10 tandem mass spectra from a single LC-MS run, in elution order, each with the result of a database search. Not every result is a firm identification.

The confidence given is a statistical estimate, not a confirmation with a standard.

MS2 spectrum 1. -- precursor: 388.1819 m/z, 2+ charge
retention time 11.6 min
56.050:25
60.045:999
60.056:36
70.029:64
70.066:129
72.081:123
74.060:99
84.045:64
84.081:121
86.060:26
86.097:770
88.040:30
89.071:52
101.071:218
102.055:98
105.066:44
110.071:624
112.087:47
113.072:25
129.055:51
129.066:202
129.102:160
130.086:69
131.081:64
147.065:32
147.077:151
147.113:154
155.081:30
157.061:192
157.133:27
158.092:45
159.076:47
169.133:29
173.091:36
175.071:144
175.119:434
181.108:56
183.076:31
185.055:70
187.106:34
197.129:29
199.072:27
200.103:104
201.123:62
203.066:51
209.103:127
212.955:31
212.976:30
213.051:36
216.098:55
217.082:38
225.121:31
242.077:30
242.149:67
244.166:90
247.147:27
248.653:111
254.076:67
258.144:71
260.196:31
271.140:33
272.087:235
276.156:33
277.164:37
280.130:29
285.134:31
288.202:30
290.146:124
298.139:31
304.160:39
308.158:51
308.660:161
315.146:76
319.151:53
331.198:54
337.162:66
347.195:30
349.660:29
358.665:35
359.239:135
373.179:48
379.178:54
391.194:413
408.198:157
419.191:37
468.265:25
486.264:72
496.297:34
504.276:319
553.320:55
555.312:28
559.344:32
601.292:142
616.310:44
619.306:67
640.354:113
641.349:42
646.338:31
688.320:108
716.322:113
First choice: SSD(-h2o)LTDR
Confidence: 75%
Runners-up: SS(-h2o)DLTDR (confidence 10%); another sequence or form (confidence 15%)
Same sequence; the site is what is uncertain.
Ions assigned (best match):
* 175.119 = y1
* 290.146 = y2
* 391.194 = y3
* 504.276 = y4
* 601.292 = y5
* 688.320 = y6
* 175.071 = b2
* 272.087 = b3
* 158.092 = y1-NH3
* 373.179 = y3-H2O
* 486.264 = y4-H2O
* 157.061 = b2-H2O
* 254.076 = b3-H2O
* 60.045 = a1
* 147.077 = a2
* 379.178 = parent-H2O²⁺
* 185.055 = int SD(-h2o)
* 199.072 = int TD-H2O
* 217.082 = int TD
* 280.130 = int SD(-h2o)L-H2O
* 298.139 = int SD(-h2o)L
* 74.060 = imm. T
* 86.097 = imm. L/I
* 88.040 = imm. D
* 112.087 = imm. R-NH3

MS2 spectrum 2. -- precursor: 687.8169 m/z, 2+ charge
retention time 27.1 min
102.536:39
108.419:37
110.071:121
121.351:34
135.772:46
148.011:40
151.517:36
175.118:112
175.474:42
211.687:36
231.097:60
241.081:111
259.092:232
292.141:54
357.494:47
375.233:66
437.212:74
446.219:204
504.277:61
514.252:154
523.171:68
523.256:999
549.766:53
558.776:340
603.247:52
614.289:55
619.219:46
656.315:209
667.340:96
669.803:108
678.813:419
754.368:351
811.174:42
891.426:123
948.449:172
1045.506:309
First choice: EEAPGHSYESLR
Confidence: 99%
Runners-up: none
Formula: C58H87N17O22 | Intensity explained: 84% | Specificity: one end was not made by the enzyme
Ions assigned:
* 175.118 = y1
* 375.233 = y3
* 504.277 = y4
* 667.340 = y5
* 754.368 = y6
* 891.426 = y7
* 446.219 = y7²⁺
* 948.449 = y8
* 1045.506 = y9
* 523.256 = y9²⁺
* 558.776 = y10²⁺
* 259.092 = b2
* 437.212 = y7-H2O²⁺
* 514.252 = y9-H2O²⁺
* 549.766 = y10-H2O²⁺
* 614.289 = y11-H2O²⁺
* 241.081 = b2-H2O
* 603.247 = b6-H2O
* 231.097 = a2
* 678.813 = parent-H2O²⁺
* 292.141 = int PGH
* 110.071 = imm. H

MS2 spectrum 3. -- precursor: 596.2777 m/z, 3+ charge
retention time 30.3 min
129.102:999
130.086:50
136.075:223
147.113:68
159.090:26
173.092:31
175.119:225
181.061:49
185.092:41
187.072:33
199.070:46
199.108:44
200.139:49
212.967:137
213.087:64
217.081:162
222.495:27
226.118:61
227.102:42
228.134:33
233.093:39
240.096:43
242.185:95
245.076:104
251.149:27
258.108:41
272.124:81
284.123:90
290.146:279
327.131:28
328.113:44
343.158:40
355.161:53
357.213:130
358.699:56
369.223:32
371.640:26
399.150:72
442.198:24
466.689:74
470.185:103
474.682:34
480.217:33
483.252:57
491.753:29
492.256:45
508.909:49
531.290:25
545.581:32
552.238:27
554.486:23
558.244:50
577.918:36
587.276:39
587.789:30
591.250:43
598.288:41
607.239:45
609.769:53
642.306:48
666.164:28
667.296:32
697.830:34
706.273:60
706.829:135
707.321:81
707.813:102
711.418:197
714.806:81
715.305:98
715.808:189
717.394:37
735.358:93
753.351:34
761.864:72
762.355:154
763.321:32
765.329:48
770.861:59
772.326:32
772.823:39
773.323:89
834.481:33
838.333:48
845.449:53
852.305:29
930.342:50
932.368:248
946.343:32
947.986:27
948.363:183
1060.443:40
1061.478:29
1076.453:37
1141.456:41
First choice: IKDPDAAKP(ox)EDWDDR
Confidence: 65%
Runners-up: IKDPDAAKPEDW(ox)DDR (confidence 5%); another sequence or form (confidence 30%)
Same sequence; the site is what is uncertain.
Ions assigned (best match):
* 175.119 = y1
* 290.146 = y2
* 591.250 = y4
* 706.273 = y5
* 948.363 = y7
* 474.682 = y7²⁺
* 1076.453 = y8
* 609.769 = y10²⁺
* 715.808 = y12²⁺
* 773.323 = y13²⁺
* 242.185 = b2
* 357.213 = b3
* 930.342 = y7-H2O
* 258.108 = int DAA
* 284.123 = int PDA
* 328.113 = int DPD
* 355.161 = int PDAA
* 399.150 = int DPDA
* 483.252 = int PDAAK
* 159.090 = imm. W

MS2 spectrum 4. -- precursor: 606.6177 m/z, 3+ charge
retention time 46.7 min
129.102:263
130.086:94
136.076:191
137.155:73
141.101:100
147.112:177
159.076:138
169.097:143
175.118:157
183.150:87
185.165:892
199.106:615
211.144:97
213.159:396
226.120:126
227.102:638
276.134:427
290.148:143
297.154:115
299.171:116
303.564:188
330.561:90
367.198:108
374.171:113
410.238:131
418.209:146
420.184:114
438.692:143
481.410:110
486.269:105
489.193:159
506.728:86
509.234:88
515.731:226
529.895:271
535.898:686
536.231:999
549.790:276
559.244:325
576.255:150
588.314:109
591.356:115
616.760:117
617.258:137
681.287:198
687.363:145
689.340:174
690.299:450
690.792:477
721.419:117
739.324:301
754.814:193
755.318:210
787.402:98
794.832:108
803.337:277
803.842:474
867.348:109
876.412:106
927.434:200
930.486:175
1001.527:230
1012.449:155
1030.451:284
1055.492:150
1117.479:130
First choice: VLPEFDSPGHTESW(diox)GK
Confidence: 85%
Runners-up: another sequence or form (confidence 15%)
Formula: C81H116N20O28 | Intensity explained: 52%
Ions assigned:
* 147.112 = y1
* 509.234 = y4
* 739.324 = y6
* 438.692 = y7²⁺
* 1030.451 = y9
* 515.731 = y9²⁺
* 1117.479 = y10
* 559.244 = y10²⁺
* 616.760 = y11²⁺
* 690.299 = y12²⁺
* 754.814 = y13²⁺
* 803.337 = y14²⁺
* 535.898 = y14³⁺
* 213.159 = b2
* 129.102 = y1-H2O
* 130.086 = y1-NH3
* 1012.449 = y9-H2O
* 506.728 = y9-H2O²⁺
* 681.287 = y12-H2O²⁺
* 794.832 = y14-NH3²⁺
* 185.165 = a2
* 374.171 = int PEF
* 489.193 = int PEFD
* 536.231 = y14³⁺+i
* 617.258 = y11²⁺+i
* 755.318 = y13²⁺+i
* 803.842 = y14²⁺+i

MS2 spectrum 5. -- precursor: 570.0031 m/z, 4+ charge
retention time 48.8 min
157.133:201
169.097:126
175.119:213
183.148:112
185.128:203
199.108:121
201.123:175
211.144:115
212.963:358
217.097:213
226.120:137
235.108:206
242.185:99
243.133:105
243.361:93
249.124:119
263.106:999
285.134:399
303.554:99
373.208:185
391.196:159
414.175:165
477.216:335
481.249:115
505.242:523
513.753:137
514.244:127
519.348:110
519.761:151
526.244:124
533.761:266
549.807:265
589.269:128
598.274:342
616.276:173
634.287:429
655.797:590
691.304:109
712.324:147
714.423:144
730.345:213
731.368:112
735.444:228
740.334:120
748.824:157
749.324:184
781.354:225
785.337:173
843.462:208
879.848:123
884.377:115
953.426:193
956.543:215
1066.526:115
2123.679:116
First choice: FHEFHSPALEDADFENKPM(ox)
Confidence: 99%
Runners-up: none
Formula: C102H141N25O33S | Intensity explained: 56% | Specificity: one end was not made by the enzyme
Ions assigned:
* 263.106 = y2
* 391.196 = y3
* 505.242 = y4
* 634.287 = y5
* 781.354 = y6
* 285.134 = b2
* 414.175 = b3
* 785.337 = b6
* 953.426 = b8
* 477.216 = b8²⁺
* 533.761 = b9²⁺
* 598.274 = b10²⁺
* 655.797 = b11²⁺
* 691.304 = b12²⁺
* 748.824 = b13²⁺
* 199.108 = y2-CH4SO
* 616.276 = y5-H2O
* 589.269 = b10-H2O²⁺
* 157.133 = int AL-CO
* 169.097 = int PA
* 185.128 = int AL
* 243.133 = int LE
* 749.324 = b13²⁺+i

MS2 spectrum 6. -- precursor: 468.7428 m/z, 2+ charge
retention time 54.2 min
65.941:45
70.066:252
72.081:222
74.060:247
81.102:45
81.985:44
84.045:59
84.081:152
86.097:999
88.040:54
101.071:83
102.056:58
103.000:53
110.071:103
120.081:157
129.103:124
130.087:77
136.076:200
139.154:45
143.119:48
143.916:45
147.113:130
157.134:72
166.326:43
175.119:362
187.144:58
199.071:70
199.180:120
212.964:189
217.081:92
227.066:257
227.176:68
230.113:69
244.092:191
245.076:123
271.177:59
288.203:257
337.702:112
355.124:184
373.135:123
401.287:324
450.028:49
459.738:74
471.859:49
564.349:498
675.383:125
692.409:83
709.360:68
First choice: EDQYLLR
Confidence: 50%
Runners-up: EDQYIIR (confidence 50%)
Mass alone cannot separate the I and L versions.
Ions assigned (best match):
* 175.119 = y1
* 288.203 = y2
* 401.287 = y3
* 564.349 = y4
* 692.409 = y5
* 245.076 = b2
* 373.135 = b3
* 271.177 = y2-NH3
* 675.383 = y5-NH3
* 227.066 = b2-H2O
* 355.124 = b3-H2O
* 102.056 = a1
* 217.081 = a2
* 459.738 = parent-H2O²⁺
* 199.180 = int LL-CO
* 227.176 = int LL
* 244.092 = int DQ
* 84.045 = imm. E-H2O
* 86.097 = imm. L/I
* 88.040 = imm. D
* 101.071 = imm. Q
* 136.076 = imm. Y

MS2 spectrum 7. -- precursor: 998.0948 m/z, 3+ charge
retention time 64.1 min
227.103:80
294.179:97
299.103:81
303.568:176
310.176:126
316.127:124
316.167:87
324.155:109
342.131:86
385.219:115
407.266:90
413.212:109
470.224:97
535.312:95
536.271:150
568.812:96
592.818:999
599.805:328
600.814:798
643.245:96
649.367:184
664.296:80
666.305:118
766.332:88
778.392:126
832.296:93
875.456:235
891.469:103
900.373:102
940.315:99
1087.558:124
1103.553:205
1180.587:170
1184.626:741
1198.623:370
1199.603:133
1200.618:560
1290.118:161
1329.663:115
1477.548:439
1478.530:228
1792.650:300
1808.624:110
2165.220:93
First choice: KPEDWDEEM(ox)DGEWEPP(ox)VIQNPEYK
Confidence: 15%
Runners-up: KPEDWDEEM(ox)DGEWEP(ox)PVIQNPEYK (confidence 15%); another sequence or form (confidence 70%)
Same sequence; the site is what is uncertain.
Ions assigned (best match):
* 310.176 = y2
* 536.271 = y4
* 891.469 = y7
* 1103.553 = y9
* 1200.618 = y10
* 600.814 = y10²⁺
* 1329.663 = y11
* 470.224 = b4
* 900.373 = b7
* 1477.548 = b12
* 1792.650 = b14
* 227.103 = b4-NH3²⁺
* 342.131 = int PED

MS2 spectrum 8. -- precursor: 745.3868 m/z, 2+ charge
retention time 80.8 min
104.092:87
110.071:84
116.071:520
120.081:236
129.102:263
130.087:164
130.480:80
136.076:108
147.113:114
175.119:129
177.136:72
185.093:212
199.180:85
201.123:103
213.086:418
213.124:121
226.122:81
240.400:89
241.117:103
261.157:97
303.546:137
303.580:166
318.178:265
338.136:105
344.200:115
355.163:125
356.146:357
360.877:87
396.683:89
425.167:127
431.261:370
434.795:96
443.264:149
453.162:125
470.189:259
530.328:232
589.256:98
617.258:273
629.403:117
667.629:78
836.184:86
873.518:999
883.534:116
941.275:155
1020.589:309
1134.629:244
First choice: DPE(me)NFPFVVLGNK
Confidence: 90%
Runners-up: none
Formula: C70H104N16O20 | Intensity explained: 68%
Ions assigned:
* 147.113 = y1
* 261.157 = y2
* 318.178 = y3
* 431.261 = y4
* 530.328 = y5
* 629.403 = y6
* 873.518 = y8
* 1020.589 = y9
* 1134.629 = y10
* 213.086 = b2
* 356.146 = b3
* 470.189 = b4
* 617.258 = b5
* 129.102 = y1-H2O
* 130.087 = y1-NH3
* 338.136 = b3-H2O
* 453.162 = b4-NH3
* 185.093 = a2
* 213.124 = int PE(me)-CO
* 241.117 = int PE(me)
* 344.200 = int PFV
* 355.163 = int PE(me)N
* 443.264 = int PFVV
* 120.081 = imm. F

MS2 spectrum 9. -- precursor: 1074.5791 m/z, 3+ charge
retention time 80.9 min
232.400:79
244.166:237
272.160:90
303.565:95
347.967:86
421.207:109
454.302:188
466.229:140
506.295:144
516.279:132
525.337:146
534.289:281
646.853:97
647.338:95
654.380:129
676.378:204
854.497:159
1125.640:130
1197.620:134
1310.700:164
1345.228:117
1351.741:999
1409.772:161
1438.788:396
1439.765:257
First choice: (fo)-KYTLPPGVDPTLVSSSLSPEGTLTVEAPLPK
Confidence: 35%
Runners-up: another sequence or form (confidence 65%)
Ions assigned:
* 244.166 = y2
* 454.302 = y4
* 525.337 = y5
* 654.380 = y6
* 854.497 = y8
* 1125.640 = y11
* 1351.741 = y13
* 676.378 = y13²⁺
* 1438.788 = y14
* 421.207 = b3
* 534.289 = b4
* 1197.620 = b11
* 1310.700 = b12
* 1409.772 = b13
* 516.279 = b4-H2O
* 646.853 = b12-H2O²⁺
* 647.338 = b12-NH3²⁺
* 506.295 = a4
* 272.160 = int GTL
* 466.229 = int PPGVD

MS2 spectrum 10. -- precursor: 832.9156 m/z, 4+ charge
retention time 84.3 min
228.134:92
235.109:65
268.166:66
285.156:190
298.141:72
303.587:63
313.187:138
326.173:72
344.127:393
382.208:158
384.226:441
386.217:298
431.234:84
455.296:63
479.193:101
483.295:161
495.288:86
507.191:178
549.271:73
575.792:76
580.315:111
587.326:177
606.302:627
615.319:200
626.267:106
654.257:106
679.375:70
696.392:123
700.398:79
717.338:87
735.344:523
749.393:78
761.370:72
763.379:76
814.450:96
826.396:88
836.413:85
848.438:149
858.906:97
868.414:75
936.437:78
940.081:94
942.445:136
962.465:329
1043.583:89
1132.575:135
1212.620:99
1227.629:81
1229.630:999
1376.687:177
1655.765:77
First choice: VVNAVGGVSFLDSVTPMDYFPGLNLEGYPNR at M+1
Confidence: 90%
Runners-up: none
Formula: C151H227N37O46S | Intensity explained: 75%
Ions assigned:
* 386.217 = y3
* 549.271 = y4
* 606.302 = y5
* 735.344 = y6
* 848.438 = y7
* 962.465 = y8
* 1132.575 = y10
* 1229.630 = y11
* 615.319 = y11²⁺
* 1376.687 = y12
* 313.187 = b3
* 384.226 = b4
* 483.295 = b5
* 1043.583 = b11
* 717.338 = y6-H2O
* 1212.620 = y11-NH3
* 761.370 = y13-H2O²⁺
* 580.315 = b7-NH3
* 679.375 = b8-NH3
* 1227.629 = b13-H2O
* 455.296 = a5
* 228.134 = int LN
* 235.109 = int SF
* 268.166 = int PGL
* 285.156 = int VNA
* 344.127 = int PMD
* 382.208 = int PGLN
* 507.191 = int PMDY
* 654.257 = int PMDYF

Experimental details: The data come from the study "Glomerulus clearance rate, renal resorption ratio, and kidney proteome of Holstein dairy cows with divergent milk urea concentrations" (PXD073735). The sample was sourced from Bos taurus. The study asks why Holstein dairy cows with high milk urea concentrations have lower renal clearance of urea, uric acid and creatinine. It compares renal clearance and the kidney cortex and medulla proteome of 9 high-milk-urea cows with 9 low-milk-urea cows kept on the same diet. The sample: strain: German Holstein; material: kidney cortex and medulla; medium: total mixed ration, 15% crude protein. The enzyme used for digestion was trypsin. The mass spectrometer was Q Exactive HF.